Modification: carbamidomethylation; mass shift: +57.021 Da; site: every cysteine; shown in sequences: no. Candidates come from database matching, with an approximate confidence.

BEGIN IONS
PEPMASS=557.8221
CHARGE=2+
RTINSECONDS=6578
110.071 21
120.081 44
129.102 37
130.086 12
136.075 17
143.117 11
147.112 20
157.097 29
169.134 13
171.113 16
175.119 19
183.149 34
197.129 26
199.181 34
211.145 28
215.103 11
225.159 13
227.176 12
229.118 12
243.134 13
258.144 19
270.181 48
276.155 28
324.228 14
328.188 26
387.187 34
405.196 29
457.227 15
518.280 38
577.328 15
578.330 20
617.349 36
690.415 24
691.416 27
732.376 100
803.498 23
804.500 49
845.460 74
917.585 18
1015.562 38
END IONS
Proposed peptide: VGLIDIIDEK
Chance of being right: 99%
Competing matches: none close
Monoisotopic mass: 1113.6281 Da
Explained intensity: 49%
Backbone bonds with an ion: 7 of 9
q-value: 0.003
Source protein: N-acetyltransferase domain-containing protein (DPMN_172686, A0A9D4E2R4)
Precursor neutral mass: 1113.630 Da
Cleavage: one end was not made by the enzyme
Stretches of unproven order: I6-D8
Explained peaks: y1 at 147.112 | y2 at 276.155 | y5 at 617.349 | y6 at 732.376 | y7 at 845.460 | y9 at 1015.562 | b2 at 157.097 | b3 at 270.181 | y1-NH3 at 130.086 | y2-H2O at 258.144 | a2 at 129.102 | internal-GL-CO at 143.117 | internal-GL at 171.113 | internal-LI-CO at 199.181 | internal-LI at 227.176 | internal-ID at 229.118 | internal-DIID at 457.227

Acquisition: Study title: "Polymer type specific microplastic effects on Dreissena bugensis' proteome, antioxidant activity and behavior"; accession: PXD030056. Sample species: Dreissena rostriformis bugensis. Conditions of this sample: material: digestive gland. Proteolytic enzyme: trypsin. Instrument of acquisition: Q Exactive HF-X.